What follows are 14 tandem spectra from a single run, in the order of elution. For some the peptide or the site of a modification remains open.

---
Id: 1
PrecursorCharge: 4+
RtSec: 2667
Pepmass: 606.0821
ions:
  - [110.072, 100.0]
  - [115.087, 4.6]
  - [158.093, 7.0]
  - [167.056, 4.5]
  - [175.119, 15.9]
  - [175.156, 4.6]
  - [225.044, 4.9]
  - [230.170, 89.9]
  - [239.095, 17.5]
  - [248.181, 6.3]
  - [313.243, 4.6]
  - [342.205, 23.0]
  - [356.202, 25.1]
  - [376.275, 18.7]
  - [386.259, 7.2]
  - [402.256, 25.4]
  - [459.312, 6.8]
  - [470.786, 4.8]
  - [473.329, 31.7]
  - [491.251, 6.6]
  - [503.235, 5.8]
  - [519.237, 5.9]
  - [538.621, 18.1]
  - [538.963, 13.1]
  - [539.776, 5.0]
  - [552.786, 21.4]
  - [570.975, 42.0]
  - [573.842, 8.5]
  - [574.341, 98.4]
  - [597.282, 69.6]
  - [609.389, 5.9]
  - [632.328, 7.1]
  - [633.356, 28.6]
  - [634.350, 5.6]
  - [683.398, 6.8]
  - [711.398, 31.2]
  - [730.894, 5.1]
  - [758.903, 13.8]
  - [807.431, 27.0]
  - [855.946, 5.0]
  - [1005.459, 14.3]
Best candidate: K(+229.16)TDHPPGPK(+229.16)PC(+57.02)DC(+57.02)PK(+229.16)
Chance of being right: 0.95
Annotated peaks: 110.072 (imm H), 230.170 (whole tag), 356.202 (b4++), 376.275 (y1+), 459.312 (b2+), 473.329 (y2+), 503.235 (y6++), 538.621 (y10+++), 570.975 (y11+++), 574.341 (b3+), 609.389 (int(PGPK(+229.16))), 633.356 (y3+), 683.398 (a4+), 711.398 (b4+), 758.903 (y9++), 807.431 (y10++), 855.946 (y11++), 1005.459 (y6+)

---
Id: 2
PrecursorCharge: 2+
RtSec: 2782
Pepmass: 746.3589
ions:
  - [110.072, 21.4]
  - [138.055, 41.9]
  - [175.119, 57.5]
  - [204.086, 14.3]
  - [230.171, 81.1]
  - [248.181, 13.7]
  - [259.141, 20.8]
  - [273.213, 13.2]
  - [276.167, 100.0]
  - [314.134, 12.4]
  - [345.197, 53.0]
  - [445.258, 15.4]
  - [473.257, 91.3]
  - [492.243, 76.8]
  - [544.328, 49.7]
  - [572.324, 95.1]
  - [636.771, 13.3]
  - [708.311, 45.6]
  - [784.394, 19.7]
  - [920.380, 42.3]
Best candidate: (+229.16)-DQVPDTDSETR
Chance of being right: 0.99
Peptide ends: one end was not made by the enzyme
Annotated peaks: 175.119 (y1+), 230.171 (whole tag), 259.141 (y2-NH3+), 276.167 (y2+), 314.134 (int(PDT)), 345.197 (b1+), 445.258 (a2+), 473.257 (b2+), 492.243 (y4+), 544.328 (a3+), 572.324 (b3+), 708.311 (y6+), 784.394 (b5+)

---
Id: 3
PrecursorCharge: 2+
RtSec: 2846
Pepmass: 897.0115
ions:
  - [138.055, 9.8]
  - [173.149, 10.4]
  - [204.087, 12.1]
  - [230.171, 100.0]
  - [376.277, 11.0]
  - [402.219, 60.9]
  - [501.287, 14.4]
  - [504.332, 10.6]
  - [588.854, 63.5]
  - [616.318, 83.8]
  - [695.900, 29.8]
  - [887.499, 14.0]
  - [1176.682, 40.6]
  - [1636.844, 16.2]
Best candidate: (+229.16)-GDVN(+0.98)GEK(+229.16)EQK(+229.16) via the M+1 peak
Chance of being right: 0.90
Annotated peaks: 230.171 (whole tag), 376.277 (y1+), 402.219 (b2+), 501.287 (b3+), 504.332 (y2+), 588.854 (y6++), 616.318 (b4+), 695.900 (y8++), 887.499 (p-H2O++)

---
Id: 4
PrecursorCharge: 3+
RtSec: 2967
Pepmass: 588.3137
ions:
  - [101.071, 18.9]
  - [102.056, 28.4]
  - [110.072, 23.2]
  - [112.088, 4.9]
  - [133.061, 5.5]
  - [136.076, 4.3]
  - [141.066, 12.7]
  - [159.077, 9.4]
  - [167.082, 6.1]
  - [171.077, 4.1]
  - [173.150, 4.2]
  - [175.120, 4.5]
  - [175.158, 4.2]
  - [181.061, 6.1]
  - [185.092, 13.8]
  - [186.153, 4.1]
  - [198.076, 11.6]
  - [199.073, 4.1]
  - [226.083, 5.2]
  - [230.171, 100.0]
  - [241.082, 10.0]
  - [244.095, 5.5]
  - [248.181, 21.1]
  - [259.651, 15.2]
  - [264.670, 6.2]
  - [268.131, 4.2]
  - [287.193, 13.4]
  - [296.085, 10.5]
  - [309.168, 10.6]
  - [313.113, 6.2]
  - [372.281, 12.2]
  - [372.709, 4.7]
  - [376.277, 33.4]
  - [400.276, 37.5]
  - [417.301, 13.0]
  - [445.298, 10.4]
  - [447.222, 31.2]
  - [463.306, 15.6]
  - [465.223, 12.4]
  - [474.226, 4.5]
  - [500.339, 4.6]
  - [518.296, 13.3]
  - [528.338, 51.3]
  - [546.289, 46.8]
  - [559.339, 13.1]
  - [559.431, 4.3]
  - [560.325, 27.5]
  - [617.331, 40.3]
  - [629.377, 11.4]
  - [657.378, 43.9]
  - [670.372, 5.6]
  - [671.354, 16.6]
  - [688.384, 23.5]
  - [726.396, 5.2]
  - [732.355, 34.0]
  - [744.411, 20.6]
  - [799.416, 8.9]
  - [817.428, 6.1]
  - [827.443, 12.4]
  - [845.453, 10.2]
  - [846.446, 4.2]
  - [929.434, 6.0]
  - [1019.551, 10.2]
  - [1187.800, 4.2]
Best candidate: (+229.16)-GIQESTTEQN(-17.03)SK(+229.16)
Chance of being right: 0.55
Lower-ranked matches: (+229.16)-GIQESTTEQ(-17.03)NSK(+229.16) 0.15
The fragments leave the site open.
Annotated peaks (best match): 101.071 (imm Q), 102.056 (imm E), 230.171 (whole tag), 287.193 (b1+), 313.113 (int(QN(-17.03)S)), 372.281 (a2+), 376.277 (y1+), 400.276 (b2+), 445.298 (y2-H2O+), 463.306 (y2+), 500.339 (a3+), 528.338 (b3+), 560.325 (y3+), 657.378 (b4+), 670.372 (y4-H2O+), 671.354 (y4-NH3+), 688.384 (y4+), 726.396 (b5-H2O+), 744.411 (b5+), 799.416 (y5-H2O+), 817.428 (y5+), 827.443 (b6-H2O+), 845.453 (b6+)

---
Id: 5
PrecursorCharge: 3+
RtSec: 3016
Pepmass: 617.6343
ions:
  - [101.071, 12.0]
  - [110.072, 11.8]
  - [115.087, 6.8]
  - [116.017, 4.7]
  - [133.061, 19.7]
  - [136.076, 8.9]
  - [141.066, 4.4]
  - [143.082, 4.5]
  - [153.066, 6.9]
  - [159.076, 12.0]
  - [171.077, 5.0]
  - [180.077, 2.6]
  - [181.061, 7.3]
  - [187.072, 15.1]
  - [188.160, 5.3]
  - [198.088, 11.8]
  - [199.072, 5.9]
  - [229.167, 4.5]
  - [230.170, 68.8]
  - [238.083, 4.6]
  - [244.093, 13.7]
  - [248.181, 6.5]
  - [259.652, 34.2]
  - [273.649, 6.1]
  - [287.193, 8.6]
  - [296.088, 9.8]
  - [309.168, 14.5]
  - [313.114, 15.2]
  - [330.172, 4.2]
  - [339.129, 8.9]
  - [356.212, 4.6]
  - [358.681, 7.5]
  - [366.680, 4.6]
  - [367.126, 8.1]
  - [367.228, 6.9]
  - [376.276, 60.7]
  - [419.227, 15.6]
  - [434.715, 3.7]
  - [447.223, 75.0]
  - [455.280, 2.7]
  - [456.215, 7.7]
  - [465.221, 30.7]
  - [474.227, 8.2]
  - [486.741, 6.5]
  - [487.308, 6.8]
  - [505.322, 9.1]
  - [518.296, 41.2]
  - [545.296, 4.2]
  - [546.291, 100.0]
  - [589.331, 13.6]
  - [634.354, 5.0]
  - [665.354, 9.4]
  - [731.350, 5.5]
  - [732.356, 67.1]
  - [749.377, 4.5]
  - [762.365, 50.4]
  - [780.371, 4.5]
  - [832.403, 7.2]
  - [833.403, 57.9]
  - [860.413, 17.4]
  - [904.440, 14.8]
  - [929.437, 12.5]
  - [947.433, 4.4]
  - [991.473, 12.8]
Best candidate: (+229.16)-GC(+57.02)VADQSAAN(-17.03)C(+57.02)EK(+229.16)
Chance of being right: 0.75
Annotated peaks: 101.071 (imm Q), 115.087 (int(AA-CO)), 141.066 (int(SA-H2O)), 143.082 (int(AA)), 159.076 (int(SA)), 187.072 (int(AD)), 230.170 (whole tag), 244.093 (int(DQ)), 287.193 (b1+), 376.276 (y1+), 419.227 (a2+), 447.223 (b2+), 487.308 (y2-H2O+), 505.322 (y2+), 518.296 (a3+), 546.291 (b3+), 665.354 (y3+), 732.356 (b5+), 762.365 (y4+), 833.403 (y5+), 860.413 (b6+), 904.440 (y6+), 929.437 (b7-H2O+), 991.473 (y7+)

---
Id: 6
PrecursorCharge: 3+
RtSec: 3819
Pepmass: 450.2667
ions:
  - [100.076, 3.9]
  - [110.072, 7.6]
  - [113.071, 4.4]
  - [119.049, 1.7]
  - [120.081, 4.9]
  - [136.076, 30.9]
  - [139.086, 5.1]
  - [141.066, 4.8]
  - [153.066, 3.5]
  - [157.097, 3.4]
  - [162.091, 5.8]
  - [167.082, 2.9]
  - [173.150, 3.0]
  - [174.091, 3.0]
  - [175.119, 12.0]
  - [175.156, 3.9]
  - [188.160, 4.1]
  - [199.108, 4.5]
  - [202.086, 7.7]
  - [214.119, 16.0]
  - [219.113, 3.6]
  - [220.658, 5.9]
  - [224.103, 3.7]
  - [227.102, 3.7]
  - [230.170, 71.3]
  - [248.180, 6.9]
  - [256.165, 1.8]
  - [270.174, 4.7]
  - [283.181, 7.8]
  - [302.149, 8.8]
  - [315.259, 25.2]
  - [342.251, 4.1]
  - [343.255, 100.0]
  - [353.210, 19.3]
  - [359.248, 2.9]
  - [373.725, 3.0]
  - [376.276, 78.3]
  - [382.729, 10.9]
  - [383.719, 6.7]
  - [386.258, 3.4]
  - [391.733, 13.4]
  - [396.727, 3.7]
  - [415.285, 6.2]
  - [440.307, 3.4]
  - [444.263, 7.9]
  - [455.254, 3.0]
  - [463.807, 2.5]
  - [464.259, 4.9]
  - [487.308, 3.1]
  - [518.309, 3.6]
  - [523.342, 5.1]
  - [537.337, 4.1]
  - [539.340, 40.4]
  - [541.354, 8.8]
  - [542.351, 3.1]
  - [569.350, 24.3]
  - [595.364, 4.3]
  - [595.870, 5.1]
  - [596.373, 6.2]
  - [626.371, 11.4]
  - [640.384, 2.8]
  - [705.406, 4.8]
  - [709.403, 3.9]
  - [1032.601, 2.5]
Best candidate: (+229.16)-LPEGT(-18.01)TYK(+229.16)
Chance of being right: 0.80
Lower-ranked matches: (+229.16)-LPEGTT(-18.01)YK(+229.16) 0.10
The fragments leave the site open.
Annotated peaks (best match): 113.071 (int(GT(-18.01)-CO)), 136.076 (imm Y), 141.066 (int(GT(-18.01))), 199.108 (int(PE-CO)), 227.102 (int(PE)), 230.170 (whole tag), 270.174 (y2++), 315.259 (a1+), 343.255 (b1+), 353.210 (y4-H2O++), 359.248 (y1-NH3+), 376.276 (y1+), 440.307 (b2+), 444.263 (p-H2O+++), 539.340 (y2+), 541.354 (a3+), 569.350 (b3+), 626.371 (b4+), 640.384 (y3+), 709.403 (b5+)

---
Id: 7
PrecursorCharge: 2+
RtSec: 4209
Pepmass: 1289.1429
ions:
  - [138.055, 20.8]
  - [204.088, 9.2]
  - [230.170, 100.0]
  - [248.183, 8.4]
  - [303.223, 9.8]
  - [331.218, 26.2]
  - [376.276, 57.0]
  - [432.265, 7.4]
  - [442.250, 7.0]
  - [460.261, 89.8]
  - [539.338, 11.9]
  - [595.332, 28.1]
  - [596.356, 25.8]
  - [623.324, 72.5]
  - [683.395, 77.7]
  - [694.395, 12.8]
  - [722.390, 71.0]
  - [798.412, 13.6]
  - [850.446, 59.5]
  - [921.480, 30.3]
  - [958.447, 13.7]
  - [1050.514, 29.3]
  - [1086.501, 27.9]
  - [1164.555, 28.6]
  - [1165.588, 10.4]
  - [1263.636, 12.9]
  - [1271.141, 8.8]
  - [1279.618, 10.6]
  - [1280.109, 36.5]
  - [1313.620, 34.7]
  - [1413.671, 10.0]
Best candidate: (+229.16)-TEYVQAENVNIQC(+57.02)DSGYK(+229.16) via the M+1 peak
Chance of being right: 0.99
Annotated peaks: 230.170 (whole tag), 303.223 (a1+), 331.218 (b1+), 376.276 (y1+), 432.265 (a2+), 442.250 (b2-H2O+), 460.261 (b2+), 539.338 (y2+), 595.332 (a3+), 596.356 (y3+), 623.324 (b3+), 683.395 (y4+), 694.395 (a4+), 722.390 (b4+), 798.412 (y5+), 850.446 (b5+), 921.480 (b6+), 958.447 (y6+), 1050.514 (b7+), 1086.501 (y7+), 1164.555 (b8+), 1263.636 (b9+), 1279.618 (p-H2O++), 1280.109 (p-NH3++), 1313.620 (y9+)

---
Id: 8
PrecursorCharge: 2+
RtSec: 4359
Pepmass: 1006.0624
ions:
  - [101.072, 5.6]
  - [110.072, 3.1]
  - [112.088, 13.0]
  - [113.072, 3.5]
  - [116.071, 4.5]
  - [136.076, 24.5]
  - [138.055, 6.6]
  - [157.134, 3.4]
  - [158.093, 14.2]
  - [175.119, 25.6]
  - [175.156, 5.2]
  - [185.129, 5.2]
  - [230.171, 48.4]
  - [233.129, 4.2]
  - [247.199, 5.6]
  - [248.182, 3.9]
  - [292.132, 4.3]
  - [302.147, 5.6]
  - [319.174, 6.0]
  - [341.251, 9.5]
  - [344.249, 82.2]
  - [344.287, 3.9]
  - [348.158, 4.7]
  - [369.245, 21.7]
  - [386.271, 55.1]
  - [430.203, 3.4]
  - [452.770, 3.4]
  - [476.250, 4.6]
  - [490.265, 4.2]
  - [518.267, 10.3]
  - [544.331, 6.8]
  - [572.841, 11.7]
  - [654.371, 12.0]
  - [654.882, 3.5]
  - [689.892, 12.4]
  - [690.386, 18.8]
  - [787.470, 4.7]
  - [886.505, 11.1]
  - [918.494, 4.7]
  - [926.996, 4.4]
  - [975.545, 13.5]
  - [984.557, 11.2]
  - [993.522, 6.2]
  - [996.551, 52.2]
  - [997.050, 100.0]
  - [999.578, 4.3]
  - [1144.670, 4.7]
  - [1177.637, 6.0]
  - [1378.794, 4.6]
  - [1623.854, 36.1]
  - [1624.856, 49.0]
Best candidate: (+229.16)-RPYSVAIAGYALAQSGR via the M+2 peak
Chance of being right: 0.99
Annotated peaks: 101.072 (imm Q), 112.088 (imm R-NH3), 136.076 (imm Y), 157.134 (int(AI-CO)), 158.093 (y1-NH3+), 175.119 (y1+), 185.129 (int(AI)), 230.171 (whole tag), 292.132 (int(AGY)), 302.147 (y3-NH3+), 319.174 (y3+), 348.158 (int(PYS)), 386.271 (b1+), 430.203 (y4-NH3+), 518.267 (y5+), 544.331 (b8++), 572.841 (b9++), 654.371 (b10++), 689.892 (b11++), 886.505 (b6-NH3+), 993.522 (y10+), 996.551 (p-NH3++), 997.050 (p-NH3++ isotope), 999.578 (b7-NH3+), 1144.670 (b9+), 1177.637 (y12+), 1378.794 (b11+), 1623.854 (y16+), 1624.856 (y16+ isotope)

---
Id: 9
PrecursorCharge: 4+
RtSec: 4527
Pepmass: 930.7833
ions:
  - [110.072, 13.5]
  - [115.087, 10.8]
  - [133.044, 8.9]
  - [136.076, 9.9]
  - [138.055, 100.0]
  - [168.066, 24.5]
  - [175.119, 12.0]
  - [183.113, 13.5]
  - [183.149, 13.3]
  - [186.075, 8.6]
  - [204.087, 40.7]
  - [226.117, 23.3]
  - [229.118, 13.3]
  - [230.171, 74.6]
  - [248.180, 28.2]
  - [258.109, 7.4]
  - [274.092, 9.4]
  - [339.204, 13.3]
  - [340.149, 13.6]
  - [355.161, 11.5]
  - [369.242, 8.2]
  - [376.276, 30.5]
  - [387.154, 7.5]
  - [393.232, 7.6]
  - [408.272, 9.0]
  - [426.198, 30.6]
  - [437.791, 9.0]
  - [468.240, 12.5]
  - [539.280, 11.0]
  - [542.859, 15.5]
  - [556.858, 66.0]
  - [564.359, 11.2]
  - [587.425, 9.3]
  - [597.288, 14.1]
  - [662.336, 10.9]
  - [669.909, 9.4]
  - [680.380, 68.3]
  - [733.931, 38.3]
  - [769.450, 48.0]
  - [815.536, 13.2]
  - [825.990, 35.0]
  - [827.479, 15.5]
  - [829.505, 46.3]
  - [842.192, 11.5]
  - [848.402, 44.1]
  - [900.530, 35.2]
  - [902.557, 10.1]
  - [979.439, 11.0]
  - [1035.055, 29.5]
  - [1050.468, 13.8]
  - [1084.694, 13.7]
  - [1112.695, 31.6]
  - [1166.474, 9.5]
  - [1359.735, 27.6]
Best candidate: (+229.16)-K(+229.16)VESPLPQEAIPLQEELPPHQAPVEQK(+229.16) via the M+1 peak
Chance of being right: 0.90
Annotated peaks: 110.072 (imm H), 226.117 (int(PQ)), 229.118 (int(VE)), 230.171 (whole tag), 258.109 (int(QE)), 355.161 (int(PQE)), 376.276 (y1+), 408.272 (b3++), 426.198 (int(PQEA)), 468.240 (int(LPQE)), 539.280 (int(PQEAI)), 556.858 (b6++), 587.425 (b1+), 597.288 (int(PLQEE)), 680.380 (y10++), 733.931 (b9++), 769.450 (b10++), 815.536 (b3+), 825.990 (b11++), 829.505 (y5+), 900.530 (y6+), 902.557 (b4+), 1035.055 (y16++), 1112.695 (b6+), 1359.735 (y10+)

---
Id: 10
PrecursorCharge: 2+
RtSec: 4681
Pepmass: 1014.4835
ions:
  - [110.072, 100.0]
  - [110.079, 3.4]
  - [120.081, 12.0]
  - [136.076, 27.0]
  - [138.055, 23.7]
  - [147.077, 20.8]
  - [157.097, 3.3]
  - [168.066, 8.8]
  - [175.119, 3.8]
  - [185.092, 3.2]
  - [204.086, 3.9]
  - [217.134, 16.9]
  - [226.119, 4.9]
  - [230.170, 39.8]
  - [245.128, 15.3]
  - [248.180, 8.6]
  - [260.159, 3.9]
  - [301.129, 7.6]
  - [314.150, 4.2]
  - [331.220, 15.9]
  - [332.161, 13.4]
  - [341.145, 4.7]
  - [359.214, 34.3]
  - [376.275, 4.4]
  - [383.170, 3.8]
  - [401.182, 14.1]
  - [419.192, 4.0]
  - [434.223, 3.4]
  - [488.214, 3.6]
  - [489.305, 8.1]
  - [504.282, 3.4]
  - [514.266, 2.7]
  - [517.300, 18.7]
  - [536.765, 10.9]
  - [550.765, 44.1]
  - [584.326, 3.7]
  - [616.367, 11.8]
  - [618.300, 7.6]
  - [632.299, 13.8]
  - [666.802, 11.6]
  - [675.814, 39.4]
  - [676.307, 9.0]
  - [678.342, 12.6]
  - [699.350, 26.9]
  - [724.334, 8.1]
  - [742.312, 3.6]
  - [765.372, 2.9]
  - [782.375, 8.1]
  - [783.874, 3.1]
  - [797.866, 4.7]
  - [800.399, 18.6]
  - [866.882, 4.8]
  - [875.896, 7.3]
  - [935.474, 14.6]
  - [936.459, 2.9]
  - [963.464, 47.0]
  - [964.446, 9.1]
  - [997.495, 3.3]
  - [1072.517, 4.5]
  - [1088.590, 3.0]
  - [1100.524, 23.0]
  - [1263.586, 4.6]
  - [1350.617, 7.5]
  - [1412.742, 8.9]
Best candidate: (+229.16)-EPQDTYHYSPFSSLQ
Chance of being right: 0.99
Peptide ends: one end was not made by the enzyme
Annotated peaks: 110.072 (imm H), 120.081 (imm F), 136.076 (imm Y), 147.077 (y1+), 157.097 (int(SP-CO)), 185.092 (int(SP)), 217.134 (int(PF-CO)), 226.119 (int(PQ)), 230.170 (whole tag), 245.128 (int(PF)), 260.159 (y2+), 301.129 (int(YH)), 314.150 (int(SPF-H2O)), 331.220 (a1+), 332.161 (int(SPF)), 341.145 (int(PQD)), 359.214 (b1+), 419.192 (int(SPFS)), 434.223 (y4+), 550.765 (b7++), 584.326 (b3+), 632.299 (b8++), 666.802 (b9-H2O++), 675.814 (b9++), 678.342 (y6+), 699.350 (b4+), 724.334 (b10++), 742.312 (int(PQDTYH)), 765.372 (y7+), 797.866 (b11++), 800.399 (b5+), 875.896 (b13-H2O++), 935.474 (a6+), 963.464 (b6+), 1100.524 (b7+), 1263.586 (b8+), 1350.617 (b9+)

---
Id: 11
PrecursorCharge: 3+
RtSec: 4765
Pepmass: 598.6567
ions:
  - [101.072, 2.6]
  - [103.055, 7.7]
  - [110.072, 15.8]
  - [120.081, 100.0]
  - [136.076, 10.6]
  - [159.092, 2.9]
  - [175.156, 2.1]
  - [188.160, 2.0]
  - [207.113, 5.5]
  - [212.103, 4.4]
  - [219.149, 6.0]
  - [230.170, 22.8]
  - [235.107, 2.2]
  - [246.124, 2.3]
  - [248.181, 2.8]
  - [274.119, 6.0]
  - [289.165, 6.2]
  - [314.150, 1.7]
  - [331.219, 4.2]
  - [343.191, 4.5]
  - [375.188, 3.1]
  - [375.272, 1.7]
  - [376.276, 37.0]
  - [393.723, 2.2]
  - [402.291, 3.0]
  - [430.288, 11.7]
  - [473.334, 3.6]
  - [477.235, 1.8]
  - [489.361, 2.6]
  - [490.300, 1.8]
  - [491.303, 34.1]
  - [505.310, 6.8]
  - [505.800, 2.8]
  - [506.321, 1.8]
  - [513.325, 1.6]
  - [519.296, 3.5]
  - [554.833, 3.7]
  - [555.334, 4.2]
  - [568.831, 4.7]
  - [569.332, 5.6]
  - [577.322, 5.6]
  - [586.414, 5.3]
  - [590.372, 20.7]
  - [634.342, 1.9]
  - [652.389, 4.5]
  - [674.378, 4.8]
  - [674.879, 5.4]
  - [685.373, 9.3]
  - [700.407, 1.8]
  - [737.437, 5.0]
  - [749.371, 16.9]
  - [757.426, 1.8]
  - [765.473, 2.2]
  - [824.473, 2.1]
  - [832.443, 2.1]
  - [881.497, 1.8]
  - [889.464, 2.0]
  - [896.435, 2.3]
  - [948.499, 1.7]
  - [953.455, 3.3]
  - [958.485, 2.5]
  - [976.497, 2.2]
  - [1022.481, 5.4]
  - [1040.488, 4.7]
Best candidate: (+229.16)-LNGSAPIQVC(+57.02)WYR via the M+1 peak
Chance of being right: 0.60
Annotated peaks: 101.072 (imm Q), 136.076 (imm Y), 159.092 (imm W), 230.170 (whole tag)

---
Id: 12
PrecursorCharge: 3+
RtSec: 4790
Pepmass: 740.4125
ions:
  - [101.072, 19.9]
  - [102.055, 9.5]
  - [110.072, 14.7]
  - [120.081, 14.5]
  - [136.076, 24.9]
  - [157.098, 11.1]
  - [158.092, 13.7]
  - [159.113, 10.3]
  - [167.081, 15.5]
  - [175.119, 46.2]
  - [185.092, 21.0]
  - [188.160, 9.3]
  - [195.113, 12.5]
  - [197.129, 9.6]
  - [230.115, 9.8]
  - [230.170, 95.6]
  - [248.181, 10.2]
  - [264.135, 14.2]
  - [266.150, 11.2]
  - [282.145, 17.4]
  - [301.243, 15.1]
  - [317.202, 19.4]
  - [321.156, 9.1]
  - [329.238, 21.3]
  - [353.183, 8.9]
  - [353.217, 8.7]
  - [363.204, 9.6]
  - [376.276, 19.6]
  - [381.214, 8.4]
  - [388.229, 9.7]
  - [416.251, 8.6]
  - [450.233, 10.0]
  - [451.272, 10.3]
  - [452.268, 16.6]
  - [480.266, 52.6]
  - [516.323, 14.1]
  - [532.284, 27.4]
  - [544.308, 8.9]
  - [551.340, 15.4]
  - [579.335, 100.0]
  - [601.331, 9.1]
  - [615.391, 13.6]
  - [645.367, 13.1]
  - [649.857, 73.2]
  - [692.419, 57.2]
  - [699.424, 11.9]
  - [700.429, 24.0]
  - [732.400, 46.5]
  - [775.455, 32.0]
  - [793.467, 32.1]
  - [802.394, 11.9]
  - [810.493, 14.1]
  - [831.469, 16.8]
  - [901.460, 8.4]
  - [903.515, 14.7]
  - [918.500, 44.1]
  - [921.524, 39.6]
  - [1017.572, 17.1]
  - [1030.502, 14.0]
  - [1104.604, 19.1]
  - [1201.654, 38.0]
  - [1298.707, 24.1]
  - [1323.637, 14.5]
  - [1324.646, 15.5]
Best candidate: (+229.16)-SYVLTQPPSVSVSLGQTAR
Chance of being right: 0.99
Peptide ends: one end was not made by the enzyme
Annotated peaks: 101.072 (imm Q), 136.076 (imm Y), 157.098 (int(PS-CO)), 158.092 (y1-NH3+), 167.081 (int(PS-H2O)), 175.119 (y1+), 185.092 (int(PS)), 195.113 (int(PP)), 230.115 (int(TQ)), 230.170 (whole tag), 264.135 (int(PPS-H2O)), 282.145 (int(PPS)), 317.202 (b1+), 381.214 (int(PPSV)), 452.268 (a2+), 480.266 (b2+), 532.284 (y5+), 551.340 (a3+), 579.335 (b3+), 601.331 (y12++), 645.367 (y6+), 649.857 (y13++), 692.419 (b4+), 732.400 (y7+), 775.455 (b5-H2O+), 793.467 (b5+), 831.469 (y8+), 903.515 (b6-H2O+), 918.500 (y9+), 921.524 (b6+), 1017.572 (y10+), 1104.604 (y11+), 1201.654 (y12+), 1298.707 (y13+)

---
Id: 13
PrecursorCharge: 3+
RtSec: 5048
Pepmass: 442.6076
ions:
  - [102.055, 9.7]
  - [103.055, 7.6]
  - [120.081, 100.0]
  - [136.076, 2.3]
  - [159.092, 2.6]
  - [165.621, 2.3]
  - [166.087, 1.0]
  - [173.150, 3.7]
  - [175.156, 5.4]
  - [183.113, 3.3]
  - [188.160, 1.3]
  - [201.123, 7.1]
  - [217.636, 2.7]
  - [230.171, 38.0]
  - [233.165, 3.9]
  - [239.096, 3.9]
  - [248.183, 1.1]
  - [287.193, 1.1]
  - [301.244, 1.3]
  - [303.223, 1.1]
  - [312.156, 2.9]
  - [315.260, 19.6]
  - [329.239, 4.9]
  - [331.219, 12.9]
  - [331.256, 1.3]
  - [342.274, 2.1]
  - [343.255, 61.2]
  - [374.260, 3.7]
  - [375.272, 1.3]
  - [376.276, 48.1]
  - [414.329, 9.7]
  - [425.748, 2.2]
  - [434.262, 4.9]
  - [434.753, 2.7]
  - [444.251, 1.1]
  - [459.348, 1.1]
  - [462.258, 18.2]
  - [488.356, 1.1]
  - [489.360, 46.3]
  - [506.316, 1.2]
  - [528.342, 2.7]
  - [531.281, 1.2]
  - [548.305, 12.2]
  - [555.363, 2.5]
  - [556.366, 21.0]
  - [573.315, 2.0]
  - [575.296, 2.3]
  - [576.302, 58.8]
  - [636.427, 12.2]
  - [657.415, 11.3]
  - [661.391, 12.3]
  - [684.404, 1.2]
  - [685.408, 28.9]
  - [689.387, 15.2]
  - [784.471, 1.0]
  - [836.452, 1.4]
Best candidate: (+229.16)-TMNIFLK(+229.16) via the M+1 peak
Chance of being right: 0.99
Annotated peaks: 120.081 (imm F), 230.171 (whole tag), 303.223 (a1+), 331.219 (b1+), 376.276 (y1+), 434.262 (a2+), 444.251 (b2-H2O+), 462.258 (b2+), 489.360 (y2+), 548.305 (a3+), 576.302 (b3+), 636.427 (y3+), 661.391 (a4+), 689.387 (b4+), 836.452 (b5+)

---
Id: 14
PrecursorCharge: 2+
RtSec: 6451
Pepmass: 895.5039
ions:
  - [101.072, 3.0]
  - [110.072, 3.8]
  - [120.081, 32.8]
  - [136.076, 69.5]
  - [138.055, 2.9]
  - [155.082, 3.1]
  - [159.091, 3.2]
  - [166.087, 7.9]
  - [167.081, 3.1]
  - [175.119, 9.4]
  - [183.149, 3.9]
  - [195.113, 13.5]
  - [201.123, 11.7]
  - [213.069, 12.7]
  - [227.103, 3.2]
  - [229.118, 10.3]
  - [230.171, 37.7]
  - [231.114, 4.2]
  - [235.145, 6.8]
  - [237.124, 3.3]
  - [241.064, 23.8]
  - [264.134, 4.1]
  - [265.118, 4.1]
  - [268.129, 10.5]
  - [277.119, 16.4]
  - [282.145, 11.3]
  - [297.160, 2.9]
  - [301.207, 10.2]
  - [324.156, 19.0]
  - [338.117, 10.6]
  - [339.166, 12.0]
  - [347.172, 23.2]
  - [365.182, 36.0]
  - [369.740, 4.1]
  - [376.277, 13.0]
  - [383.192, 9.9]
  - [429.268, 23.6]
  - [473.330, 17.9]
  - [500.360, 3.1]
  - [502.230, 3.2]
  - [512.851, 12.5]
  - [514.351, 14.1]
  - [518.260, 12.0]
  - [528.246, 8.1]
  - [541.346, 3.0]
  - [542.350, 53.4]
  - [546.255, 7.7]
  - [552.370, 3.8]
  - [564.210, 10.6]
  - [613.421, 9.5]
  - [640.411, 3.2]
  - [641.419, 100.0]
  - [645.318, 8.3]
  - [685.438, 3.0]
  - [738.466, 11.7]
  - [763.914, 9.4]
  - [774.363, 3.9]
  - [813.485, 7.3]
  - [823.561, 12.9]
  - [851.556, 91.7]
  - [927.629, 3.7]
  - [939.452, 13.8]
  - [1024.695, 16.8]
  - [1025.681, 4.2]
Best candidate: (+229.16)-AQLVPLPPSTYVEF
Chance of being right: 0.99
Peptide ends: one end was not made by the enzyme
Annotated peaks: 101.072 (imm Q), 120.081 (imm F), 136.076 (imm Y), 166.087 (y1+), 195.113 (int(PP)), 201.123 (int(VE-CO)), 229.118 (int(VE)), 230.171 (whole tag), 237.124 (int(TY-CO)), 264.134 (int(PPS-H2O)), 265.118 (int(TY)), 277.119 (y2-H2O+), 282.145 (int(PPS)), 301.207 (b1+), 383.192 (int(PPST)), 429.268 (b2+), 514.351 (a3+), 542.350 (b3+), 546.255 (int(PPSTY)), 613.421 (a4+), 641.419 (b4+), 738.466 (b5+), 823.561 (a6+), 851.556 (b6+), 939.452 (y8+)

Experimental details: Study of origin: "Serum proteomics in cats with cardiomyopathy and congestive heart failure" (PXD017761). Sample organism: Felis catus. The study looks for serum protein biomarkers of feline primary cardiomyopathy with congestive heart failure. Serum from cats with cardiomyopathy and congestive heart failure, cats with asymptomatic cardiomyopathy and healthy cats was compared by TMT-based quantitative proteomics. Each run is a TMT sixplex pool of five samples plus a pooled internal standard. Experimental condition: material: serum. The peptides come from proteins digested with trypsin. The experiment used Q Exactive as its mass spectrometer.